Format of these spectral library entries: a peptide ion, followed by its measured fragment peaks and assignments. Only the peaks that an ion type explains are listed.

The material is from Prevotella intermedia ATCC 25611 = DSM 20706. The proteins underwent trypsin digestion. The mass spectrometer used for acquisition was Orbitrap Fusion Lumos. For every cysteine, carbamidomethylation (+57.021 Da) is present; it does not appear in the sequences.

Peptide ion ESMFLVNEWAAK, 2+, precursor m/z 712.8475
peak 104.052 71 "imm(M)"; peak 120.080 100 "imm(F)"; peak 129.102 70 "y1-18"; peak 147.112 49 "y1"; peak 159.092 35 "imm(W)"
peak 199.071 30 "b2-18"; peak 201.123 22 "y2-17"; peak 217.082 33 "b2"; peak 289.187 33 "y3"; peak 330.112 54 "b3-18"
peak 348.121 34 "b3"; peak 477.178 32 "b4-18"; peak 718.352 56 "y6"; peak 817.421 82 "y7"; peak 818.420 84 "y7+i"
peak 930.506 74 "y8"
Reliability: 99%

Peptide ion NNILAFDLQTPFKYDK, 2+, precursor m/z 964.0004
peak 129.102 5 "y1-18"; peak 147.112 4 "y1"; peak 201.098 5 "a2"; peak 212.066 14 "b2-17"; peak 229.093 100 "b2"
peak 245.128 5 "internal PF"; peak 262.139 6 "y2"; peak 314.182 7 "a3"; peak 325.150 10 "b3-17"; peak 334.139 5 "internal AFD"
peak 342.177 75 "b3"; peak 373.223 15 "internal PFK"; peak 425.203 12 "y3"; peak 438.235 4 "b4-17"; peak 447.224 4 "internal LAFD"
peak 455.261 12 "b4"; peak 474.271 6 "internal TPFK"; peak 509.272 5 "b5-17"; peak 526.298 7 "b5"; peak 536.286 5 "internal PFKY"
peak 553.298 8 "y4"; peak 651.314 6 "internal PFKYD"; peak 779.410 5 "y6-18"; peak 797.418 47 "y6"; peak 898.466 19 "y7"
peak 1009.502 6 "y8-17"; peak 1026.525 7 "y8"; peak 1139.607 16 "y9"; peak 1254.633 18 "y10"; peak 1401.702 29 "y11"
peak 1454.728 4 "y12-18"; peak 1455.723 5 "y12-17"; peak 1472.737 36 "y12"; peak 1585.821 25 "y13"
Reliability: 99%

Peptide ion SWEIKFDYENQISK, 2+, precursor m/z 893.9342
peak 129.102 39 "y1-18"; peak 147.112 14 "y1"; peak 234.144 33 "y2"; peak 242.186 14 "internal IK"; peak 243.107 10 "internal NQ"
peak 246.123 38 "a2"; peak 274.118 85 "b2"; peak 347.229 12 "y3"; peak 403.161 100 "b3"; peak 516.241 9 "b4"
peak 589.330 17 "y5"; peak 692.859 16 "y11^2"; peak 718.373 12 "y6"; peak 748.372 9 "y12-18^2"; peak 791.406 11 "b6"
peak 881.434 25 "y7"; peak 996.460 29 "y8"; peak 1125.509 8 "y9-18"; peak 1143.529 77 "y9"; peak 1198.540 9 "b9"
peak 1271.623 44 "y10"; peak 1384.707 20 "y11"
Reliability: 99%

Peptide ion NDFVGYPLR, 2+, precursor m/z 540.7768
peak 86.097 13 "imm(L/I)"; peak 87.055 4 "a1"; peak 88.040 5 "imm(D)"; peak 120.081 32 "imm(F)"; peak 175.120 10 "y1"
peak 202.083 12 "a2"; peak 213.052 3 "b2-17"; peak 219.151 6 "internal FV-28"; peak 230.079 37 "b2"; peak 235.109 3 "internal DF-28"
peak 247.146 2 "internal FV"; peak 263.105 2 "internal DF"; peak 288.205 2 "y2"; peak 349.153 3 "a3"; peak 359.138 4 "b3-18"
peak 360.121 6 "b3-17"; peak 368.232 10 "y3-17"; peak 377.148 40 "b3"; peak 385.259 17 "y3"; peak 548.323 9 "y4"
peak 605.345 100 "y5"; peak 704.414 51 "y6"; peak 851.483 29 "y7"; peak 966.512 4 "y8"
Reliability: 99%